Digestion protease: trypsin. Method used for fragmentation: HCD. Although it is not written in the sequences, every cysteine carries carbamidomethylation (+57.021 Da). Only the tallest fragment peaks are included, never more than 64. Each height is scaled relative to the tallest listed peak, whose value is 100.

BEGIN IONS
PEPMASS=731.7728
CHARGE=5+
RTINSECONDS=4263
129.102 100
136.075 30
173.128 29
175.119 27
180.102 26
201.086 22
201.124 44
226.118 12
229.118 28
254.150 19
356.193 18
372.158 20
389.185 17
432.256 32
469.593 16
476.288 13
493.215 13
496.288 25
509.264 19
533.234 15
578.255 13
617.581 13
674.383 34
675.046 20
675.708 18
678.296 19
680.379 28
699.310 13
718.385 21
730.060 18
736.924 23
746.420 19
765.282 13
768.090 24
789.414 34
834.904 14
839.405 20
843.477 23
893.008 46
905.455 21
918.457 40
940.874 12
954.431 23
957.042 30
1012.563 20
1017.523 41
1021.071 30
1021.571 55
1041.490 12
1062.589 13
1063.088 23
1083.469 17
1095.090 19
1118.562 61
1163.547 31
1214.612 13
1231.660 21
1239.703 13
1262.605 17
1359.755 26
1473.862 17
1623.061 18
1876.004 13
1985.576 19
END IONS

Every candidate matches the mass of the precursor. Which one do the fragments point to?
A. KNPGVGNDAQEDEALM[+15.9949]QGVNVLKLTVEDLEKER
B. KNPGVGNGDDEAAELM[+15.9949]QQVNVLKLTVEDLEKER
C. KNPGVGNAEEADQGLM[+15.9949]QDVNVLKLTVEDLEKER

B, which is KNPGVGNGDDEAAELM[+15.9949]QQVNVLKLTVEDLEKER. Compare the matched b and y ions: 15 for A, 21 for B and 15 for C.

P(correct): 0.99
Ions assigned: [(173.128, "int. TV-CO"), (175.119, "y1"), (201.086, "int. EA"), (201.124, "int. TV"), (226.118, "b2-NH3"), (229.118, "int. VE"), (254.150, "int. PGV"), (356.193, "int. QQV"), (389.185, "int. LM[+15.9949]Q"), (432.256, "y3"), (496.288, "b5"), (509.264, "y8++"), (533.234, "b11-H2O++"), (674.383, "y5"), (680.379, "y11++"), (730.060, "y18+++"), (736.924, "y12++"), (789.414, "y6"), (839.405, "b9"), (843.477, "y14++"), (893.008, "y15++"), (918.457, "y7"), (954.431, "b10"), (957.042, "y16++"), (1012.563, "y17-NH3++"), (1017.523, "y8"), (1021.071, "y17++"), (1021.571, "y17++ 13C"), (1083.469, "b11"), (1118.562, "y9"), (1214.612, "y10-NH3"), (1231.660, "y10"), (1359.755, "y11")]